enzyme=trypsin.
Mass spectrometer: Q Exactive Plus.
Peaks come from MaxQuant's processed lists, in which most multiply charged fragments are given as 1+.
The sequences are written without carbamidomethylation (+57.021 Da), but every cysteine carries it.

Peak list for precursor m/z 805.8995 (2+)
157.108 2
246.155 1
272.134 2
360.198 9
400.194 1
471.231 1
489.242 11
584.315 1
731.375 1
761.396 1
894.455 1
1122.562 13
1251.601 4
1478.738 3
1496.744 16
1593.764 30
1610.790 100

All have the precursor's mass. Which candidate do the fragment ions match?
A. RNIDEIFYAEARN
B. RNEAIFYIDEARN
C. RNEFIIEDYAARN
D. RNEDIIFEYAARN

B.

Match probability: 0.99
Fragment annotation: y(2)-NH3 (272.134) | y(3) (360.198) | b(3) (400.194) | b(4) (471.231) | y(4) (489.242) | b(5) (584.315) | b(7) (894.455) | b(9) (1122.562) | b(10) (1251.601) | b(12) (1478.738) | parent (1610.790)